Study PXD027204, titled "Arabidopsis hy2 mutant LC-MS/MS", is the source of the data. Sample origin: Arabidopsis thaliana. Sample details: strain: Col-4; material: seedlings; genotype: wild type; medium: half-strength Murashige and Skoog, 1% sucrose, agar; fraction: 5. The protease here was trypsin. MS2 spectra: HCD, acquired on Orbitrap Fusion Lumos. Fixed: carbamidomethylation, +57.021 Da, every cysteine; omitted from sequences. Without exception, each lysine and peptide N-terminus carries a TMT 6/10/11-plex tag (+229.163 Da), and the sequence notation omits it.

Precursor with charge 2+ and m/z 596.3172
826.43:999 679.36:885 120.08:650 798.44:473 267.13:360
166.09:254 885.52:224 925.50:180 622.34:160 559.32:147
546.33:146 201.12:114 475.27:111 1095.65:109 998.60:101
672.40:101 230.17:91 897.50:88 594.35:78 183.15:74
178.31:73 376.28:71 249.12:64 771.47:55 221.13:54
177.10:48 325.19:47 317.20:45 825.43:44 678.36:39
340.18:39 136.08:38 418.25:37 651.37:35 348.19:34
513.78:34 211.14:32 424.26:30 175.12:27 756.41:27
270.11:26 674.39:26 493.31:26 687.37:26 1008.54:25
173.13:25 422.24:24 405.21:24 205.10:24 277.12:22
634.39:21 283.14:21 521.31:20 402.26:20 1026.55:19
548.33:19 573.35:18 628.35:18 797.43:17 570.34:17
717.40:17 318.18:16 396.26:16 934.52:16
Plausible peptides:
- STGFGFVTF: 99%
PTMs: only the fixed ones; Molecular formula: C55[13C]4H83N10[15N]O15; Matched intensity: 72%; Backbone bonds with an ion: 8 of 8; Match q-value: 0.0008; Precursor neutral mass: 1190.620 Da; Order not fixed by the main ion series: none
Interpreted peaks:
120.08 Imm-F
166.09 y1
173.13 internal VT-CO
177.10 internal GF-CO
201.12 internal VT
205.10 internal GF
230.17 whole tag
249.12 y2-H2O
267.13 y2
317.20 b1
348.19 y3-H2O
405.21 internal GFVT
418.25 b2
475.27 b3
594.35 a4
622.34 b4
651.37 a5
679.36 b5
798.44 a6
826.43 b6
897.50 a7
925.50 b7
1008.54 b8-H2O
1026.55 b8